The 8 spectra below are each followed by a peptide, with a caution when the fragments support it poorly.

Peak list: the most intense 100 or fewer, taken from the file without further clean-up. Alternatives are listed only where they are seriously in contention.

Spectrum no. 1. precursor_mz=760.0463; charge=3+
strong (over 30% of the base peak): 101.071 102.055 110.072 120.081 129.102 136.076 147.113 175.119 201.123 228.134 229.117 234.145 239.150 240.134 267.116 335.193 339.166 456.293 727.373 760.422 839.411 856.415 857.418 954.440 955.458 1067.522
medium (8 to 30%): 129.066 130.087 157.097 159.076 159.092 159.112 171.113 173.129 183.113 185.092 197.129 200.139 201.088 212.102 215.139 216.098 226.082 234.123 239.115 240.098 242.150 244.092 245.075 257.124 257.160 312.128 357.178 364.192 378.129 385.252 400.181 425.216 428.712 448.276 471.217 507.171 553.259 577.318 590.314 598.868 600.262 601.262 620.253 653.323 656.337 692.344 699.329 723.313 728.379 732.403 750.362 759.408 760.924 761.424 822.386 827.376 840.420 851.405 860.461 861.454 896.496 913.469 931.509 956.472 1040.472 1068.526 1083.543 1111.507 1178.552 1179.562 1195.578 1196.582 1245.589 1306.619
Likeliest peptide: KQPSSQAEVQQLDFDEITSK
Confidence: firm
Backbone bonds with an ion: 14 of 19 | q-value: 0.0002 | Species: Drosophila melanogaster | Specificity: one end was not made by the enzyme | Stretches of unproven order: K1-Q2, P3-Q6, V9-Q10
Ion assignments:
mz,ion
101.07,Imm-Q
102.06,Imm-E
120.08,b2-H2O++
129.10,y1-H2O
130.09,y1-NH3
147.11,y1
159.09,y3-H2O++
234.15,y2
239.15,b2-H2O
240.13,b2-NH3
257.16,b2
335.19,y3
339.17,internal EVQ-H2O
357.18,internal EVQ
364.19,b7++
378.13,internal DFD
400.18,internal QPSS
428.71,b8++
448.28,y4
471.22,internal PSSQA
507.17,internal DFDE
577.32,y5
600.26,internal PSSQAE
601.26,internal PSSQAE isotope
653.32,y11-H2O++
656.34,b6
692.34,y6
727.37,b7
728.38,b7 isotope
822.39,y7-NH3
839.41,y7
840.42,y7 isotope
851.41,b15++
856.42,b8
857.42,b8 isotope
954.44,y8
1067.52,y9
1068.53,y9 isotope
1083.54,b10
1178.55,y10-NH3
1179.56,y10-NH3 isotope
1195.58,y10
1196.58,y10 isotope
1306.62,y11-NH3

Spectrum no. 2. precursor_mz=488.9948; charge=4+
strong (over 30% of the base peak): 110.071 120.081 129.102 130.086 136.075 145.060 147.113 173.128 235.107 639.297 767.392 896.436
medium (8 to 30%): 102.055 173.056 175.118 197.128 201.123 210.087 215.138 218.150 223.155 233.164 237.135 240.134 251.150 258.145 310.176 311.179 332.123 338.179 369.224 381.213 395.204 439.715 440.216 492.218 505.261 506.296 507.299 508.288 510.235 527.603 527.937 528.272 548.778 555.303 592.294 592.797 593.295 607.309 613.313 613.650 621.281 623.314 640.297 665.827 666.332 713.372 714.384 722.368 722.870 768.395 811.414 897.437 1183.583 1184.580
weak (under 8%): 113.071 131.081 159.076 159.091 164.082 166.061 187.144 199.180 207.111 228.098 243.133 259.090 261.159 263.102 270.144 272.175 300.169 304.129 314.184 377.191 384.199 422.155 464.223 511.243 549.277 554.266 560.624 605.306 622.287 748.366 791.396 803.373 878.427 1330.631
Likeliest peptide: N[Deamidated]GTVHIFSSIEKEEYAK
Confidence: good
Backbone bonds with an ion: 15 of 16 | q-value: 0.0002 | Species: Drosophila melanogaster | Stretches of unproven order: none
Ion assignments:
mz,ion
102.06,Imm-E
110.07,Imm-H
120.08,Imm-F
129.10,y1-H2O
130.09,y1-NH3
131.08,internal GT-CO
136.08,Imm-Y
145.06,a2
147.11,y1
159.08,internal GT
173.06,b2
201.12,y2-NH3
207.11,internal FS-CO
215.14,internal IE-CO
218.15,y2
223.16,internal HI-CO
233.16,internal IF-CO
235.11,internal FS
237.14,internal VH
240.13,internal EK-H2O
243.13,internal IE
251.15,internal HI
258.15,internal EK
259.09,internal EE
261.16,internal IF
338.18,internal TVH
381.21,y3
384.20,y6++
395.20,y10+++
422.16,internal EEY
439.72,y7-H2O++
440.22,y7-H2O++ isotope
492.22,b5-H2O
505.26,y8++
510.24,b5
511.24,b5 isotope
527.60,y13+++
527.94,y13+++ isotope
528.27,y13+++ 2nd isotope
548.78,y9++
549.28,y9++ isotope
560.62,y14+++
592.29,y10++
592.80,y10++ isotope
593.30,y10++ 2nd isotope
605.31,b6-H2O
613.31,y16+++
613.65,y16+++ isotope
621.28,y5-H2O
622.29,y5-H2O isotope
623.31,b6
639.30,y5
640.30,y5 isotope
665.83,y11++
666.33,y11++ isotope
713.37,y12-H2O++
767.39,y6
768.40,y6 isotope
878.43,y7-H2O
896.44,y7
897.44,y7 isotope
1183.58,y10
1184.58,y10 isotope

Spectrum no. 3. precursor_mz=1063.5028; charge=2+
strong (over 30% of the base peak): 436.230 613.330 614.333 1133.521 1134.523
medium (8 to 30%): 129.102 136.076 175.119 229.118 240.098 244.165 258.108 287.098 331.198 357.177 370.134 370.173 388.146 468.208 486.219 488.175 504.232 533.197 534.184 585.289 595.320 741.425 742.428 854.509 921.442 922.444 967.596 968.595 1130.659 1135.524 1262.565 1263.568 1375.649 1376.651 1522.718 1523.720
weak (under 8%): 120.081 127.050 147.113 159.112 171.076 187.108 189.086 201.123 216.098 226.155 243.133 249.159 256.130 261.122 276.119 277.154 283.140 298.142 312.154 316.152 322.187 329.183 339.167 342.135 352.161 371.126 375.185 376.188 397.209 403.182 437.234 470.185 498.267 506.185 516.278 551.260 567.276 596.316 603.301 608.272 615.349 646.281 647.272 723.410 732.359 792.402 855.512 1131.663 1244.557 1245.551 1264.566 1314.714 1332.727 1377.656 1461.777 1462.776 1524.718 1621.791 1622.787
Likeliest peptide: TSSVEVFLEPDEQIDNFR via the M+1 peak
Confidence: good
Backbone bonds with an ion: 14 of 17 | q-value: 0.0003 | Species: Drosophila melanogaster | Stretches of unproven order: T1-S2, P10-D11, Q13-I14
Ion assignments:
mz,ion
120.08,Imm-F
171.08,b2-H2O
175.12,y1
189.09,b2
258.11,b3-H2O
276.12,b3
298.14,internal SVE-H2O
316.15,internal SVE
322.19,y2
357.18,b4-H2O
375.19,b4
376.19,internal EVF
403.18,internal SSVE
436.23,y3
437.23,y3 isotope
470.19,internal PDEQ
486.22,b5-H2O
504.23,b5
551.26,y4
585.29,b6-H2O
603.30,b6
732.36,b7-H2O
792.40,y6
921.44,y7
922.44,y7 isotope
1133.52,y9
1134.52,y9 isotope
1135.52,y9 2nd isotope
1244.56,y10-H2O
1245.55,y10-H2O isotope
1262.57,y10
1263.57,y10 isotope
1264.57,y10 2nd isotope
1375.65,y11
1376.65,y11 isotope
1377.66,y11 2nd isotope
1522.72,y12
1523.72,y12 isotope
1524.72,y12 2nd isotope
1621.79,y13
1622.79,y13 isotope

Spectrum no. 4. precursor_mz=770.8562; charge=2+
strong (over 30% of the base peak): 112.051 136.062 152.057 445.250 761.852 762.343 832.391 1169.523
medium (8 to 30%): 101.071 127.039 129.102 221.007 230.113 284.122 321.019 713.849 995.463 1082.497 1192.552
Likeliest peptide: QTAASSYGNTN[Deamidated]GNVR
Confidence: good
Backbone bonds with an ion: 6 of 14 | Species: Drosophila melanogaster | Stretches of unproven order: Q1-T2, G8-N11, G12-R15
Ion assignments:
mz,ion
101.07,a1
230.11,b2
284.12,b3-NH3
445.25,y4
761.85,parent-H2O++
762.34,parent-NH3++
832.39,y8
995.46,y9
1082.50,y10
1169.52,y11

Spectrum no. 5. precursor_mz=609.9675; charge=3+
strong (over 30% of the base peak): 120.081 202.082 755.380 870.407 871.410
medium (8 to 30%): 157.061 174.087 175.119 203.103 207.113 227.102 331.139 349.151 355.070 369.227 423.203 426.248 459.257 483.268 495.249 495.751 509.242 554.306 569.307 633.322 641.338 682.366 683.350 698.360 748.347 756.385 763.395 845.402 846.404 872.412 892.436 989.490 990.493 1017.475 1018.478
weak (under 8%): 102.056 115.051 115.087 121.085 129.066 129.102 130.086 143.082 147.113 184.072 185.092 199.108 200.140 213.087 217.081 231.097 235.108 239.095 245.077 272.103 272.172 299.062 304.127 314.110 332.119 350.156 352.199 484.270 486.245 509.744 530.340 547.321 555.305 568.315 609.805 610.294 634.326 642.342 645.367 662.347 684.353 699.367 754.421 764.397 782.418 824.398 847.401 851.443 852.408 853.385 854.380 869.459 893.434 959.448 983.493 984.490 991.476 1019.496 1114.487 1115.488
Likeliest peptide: RPLSN[Deamidated]NVSNPDSSPSQK
Confidence: fair
Other contenders: RPLSNN[Deamidated]VSNPDSSPSQK (speculative)
The peaks do not settle the modification site.
Species: Drosophila melanogaster
Ion assignments for the leading candidate:
mz,ion
129.10,y1-H2O
130.09,y1-NH3
147.11,y1
175.12,b3-H2O++
423.20,y8++
459.26,y4
569.31,b5
633.32,y6
634.33,y6 isotope
683.35,b6
684.35,b6 isotope
748.35,y7
754.42,a7
782.42,b7
845.40,y8
846.40,y8 isotope
847.40,y8 2nd isotope
851.44,b8-H2O
869.46,b8
959.45,y9
983.49,b9
984.49,b9 isotope

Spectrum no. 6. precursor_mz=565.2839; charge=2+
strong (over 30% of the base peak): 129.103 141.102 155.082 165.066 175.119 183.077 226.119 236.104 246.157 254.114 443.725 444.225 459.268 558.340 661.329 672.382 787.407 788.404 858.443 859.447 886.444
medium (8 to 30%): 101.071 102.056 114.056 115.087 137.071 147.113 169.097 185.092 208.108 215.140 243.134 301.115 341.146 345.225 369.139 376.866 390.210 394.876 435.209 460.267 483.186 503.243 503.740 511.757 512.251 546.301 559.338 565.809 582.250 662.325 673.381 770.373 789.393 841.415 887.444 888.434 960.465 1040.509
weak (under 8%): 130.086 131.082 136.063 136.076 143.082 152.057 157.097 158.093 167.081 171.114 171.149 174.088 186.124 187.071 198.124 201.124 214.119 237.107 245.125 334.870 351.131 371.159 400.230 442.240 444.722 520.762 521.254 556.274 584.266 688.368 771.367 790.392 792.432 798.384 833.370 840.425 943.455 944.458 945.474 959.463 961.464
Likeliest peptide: IEPQDGVAGSR via the M+1 peak
Confidence: good
Backbone bonds with an ion: 6 of 10 | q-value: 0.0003 | Species: Drosophila melanogaster | Stretches of unproven order: I1-E2, G6-V7, A8-S10
Ion assignments:
mz,ion
101.07,Imm-Q
102.06,Imm-E
158.09,y1-NH3
175.12,y1
215.14,a2
243.13,b2
245.13,y2-NH3
390.21,y4
435.21,y9-NH3++
443.73,y9++
444.23,y9++ isotope
444.72,y9++ 2nd isotope
546.30,y6
556.27,parent-NH3++
661.33,y7
789.39,y8
790.39,y8 isotope
886.44,y9
887.44,y9 isotope

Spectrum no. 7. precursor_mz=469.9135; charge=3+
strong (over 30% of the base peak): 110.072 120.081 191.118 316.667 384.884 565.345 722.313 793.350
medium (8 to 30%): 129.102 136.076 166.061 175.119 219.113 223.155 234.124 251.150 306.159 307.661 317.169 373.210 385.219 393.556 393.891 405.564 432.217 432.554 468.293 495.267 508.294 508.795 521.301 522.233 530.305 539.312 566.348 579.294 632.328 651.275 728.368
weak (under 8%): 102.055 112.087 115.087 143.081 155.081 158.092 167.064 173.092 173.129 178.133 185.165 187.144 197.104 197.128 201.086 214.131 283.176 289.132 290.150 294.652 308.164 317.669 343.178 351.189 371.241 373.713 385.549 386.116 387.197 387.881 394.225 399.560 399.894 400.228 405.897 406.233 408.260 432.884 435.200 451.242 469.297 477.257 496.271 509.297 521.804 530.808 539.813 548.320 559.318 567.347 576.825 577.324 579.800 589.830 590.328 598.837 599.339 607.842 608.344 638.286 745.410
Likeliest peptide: none found

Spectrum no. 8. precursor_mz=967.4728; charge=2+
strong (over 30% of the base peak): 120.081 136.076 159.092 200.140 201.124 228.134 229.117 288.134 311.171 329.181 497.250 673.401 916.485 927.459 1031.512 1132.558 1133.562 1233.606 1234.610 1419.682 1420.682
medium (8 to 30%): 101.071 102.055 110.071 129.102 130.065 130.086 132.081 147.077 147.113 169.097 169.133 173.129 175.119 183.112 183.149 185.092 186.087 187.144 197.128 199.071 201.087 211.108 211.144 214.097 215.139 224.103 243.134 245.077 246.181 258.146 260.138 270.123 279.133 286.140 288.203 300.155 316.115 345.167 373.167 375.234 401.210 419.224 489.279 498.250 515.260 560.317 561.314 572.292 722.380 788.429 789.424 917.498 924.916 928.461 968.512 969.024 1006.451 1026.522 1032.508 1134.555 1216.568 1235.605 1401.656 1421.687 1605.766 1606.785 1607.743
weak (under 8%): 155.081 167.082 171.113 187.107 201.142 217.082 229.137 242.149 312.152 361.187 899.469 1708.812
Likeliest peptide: NLTWWTTDQDIANSLR
Confidence: firm
Backbone bonds with an ion: 14 of 15 | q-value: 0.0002 | Species: Drosophila melanogaster | Specificity: one end was not made by the enzyme | Stretches of unproven order: N1-L2
Ion assignments:
mz,ion
101.07,Imm-Q
159.09,Imm-W
173.13,internal SL-CO
175.12,y1
183.11,internal SL-H2O
186.09,internal AN
187.14,internal LT-CO
197.13,internal LT-H2O
199.07,internal TD-H2O
200.14,a2
201.12,internal SL
201.14,a2 isotope
211.11,b2-NH3
215.14,internal LT
217.08,internal TD
228.13,b2
229.12,internal DI
229.14,b2 isotope
260.14,internal TW-CO
270.12,internal TW-H2O
288.13,internal TW
288.20,y2
300.16,internal DIA
311.17,b3-H2O
312.15,b3-NH3
329.18,b3
373.17,internal WW
375.23,y3
489.28,y4
497.25,b4-H2O
498.25,b4-H2O isotope
515.26,b4
560.32,y5
673.40,y6
788.43,y7
899.47,y8-NH3
916.49,y8
1031.51,y9
1032.51,y9 isotope
1132.56,y10
1133.56,y10 isotope
1134.56,y10 2nd isotope
1216.57,y11-NH3
1233.61,y11
1234.61,y11 isotope
1235.61,y11 2nd isotope
1419.68,y12
1420.68,y12 isotope
1421.69,y12 2nd isotope
1605.77,y13

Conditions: Taxon: Drosophila melanogaster. Proteins were cut into peptides with trypsin. The fragmentation method was HCD, and the measurements were made on Q Exactive.